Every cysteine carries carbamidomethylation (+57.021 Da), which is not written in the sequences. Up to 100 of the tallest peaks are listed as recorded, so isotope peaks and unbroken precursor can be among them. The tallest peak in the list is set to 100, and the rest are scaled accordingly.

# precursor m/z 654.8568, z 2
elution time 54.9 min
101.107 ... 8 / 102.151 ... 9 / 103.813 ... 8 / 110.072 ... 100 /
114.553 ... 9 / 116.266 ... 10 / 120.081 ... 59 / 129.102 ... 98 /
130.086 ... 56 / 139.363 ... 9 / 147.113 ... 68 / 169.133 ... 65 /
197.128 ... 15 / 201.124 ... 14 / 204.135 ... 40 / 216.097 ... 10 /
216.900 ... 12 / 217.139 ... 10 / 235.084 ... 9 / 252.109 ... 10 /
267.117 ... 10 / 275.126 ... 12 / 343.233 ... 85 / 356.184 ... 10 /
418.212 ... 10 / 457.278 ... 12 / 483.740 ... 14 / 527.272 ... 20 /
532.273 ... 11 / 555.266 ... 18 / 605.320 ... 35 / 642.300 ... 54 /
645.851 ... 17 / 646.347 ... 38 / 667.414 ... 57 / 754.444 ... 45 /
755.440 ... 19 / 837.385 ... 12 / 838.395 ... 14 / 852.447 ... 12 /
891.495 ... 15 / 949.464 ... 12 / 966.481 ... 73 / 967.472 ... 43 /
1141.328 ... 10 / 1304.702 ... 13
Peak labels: y1 +K = 147.113 | y3 +PV = 343.233 | y4 +N = 457.278 | y6 +PI = 667.414 | y7 +S = 754.444 | y8 +H = 891.495 | y11²⁺ +GFN = 605.320 | b4 = 418.212 | b5 +H = 555.266 | b6 +S = 642.300 | b8 +PI = 852.447 | b9 +N = 966.481 | b9²⁺ = 483.740 | b10²⁺ +P = 532.273 | y1-NH3 = 130.086 | b9-NH3 = 949.464 | a2 = 129.102 | a5 = 527.272 | parent-H2O²⁺ = 645.851 | parent-NH3²⁺ = 646.347 | internal PV-CO = 169.133 | internal PV = 197.128 | internal NH = 252.109 | imm K = 101.107 | imm H = 110.072 | imm F = 120.081 | y7+i = 755.440
Match: VGFNHSPINPVK
Confidence: 99%
Mods: none; Mass error: +0.3 ppm; Matched intensity: 79%; Observed mass: 1307.699 Da; Residues whose order the peaks leave open: G2-N4, P7-I8

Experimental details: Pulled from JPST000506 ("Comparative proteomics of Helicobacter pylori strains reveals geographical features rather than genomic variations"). Experimental condition: organism: Helicobacter pylori. Digestion enzyme: trypsin.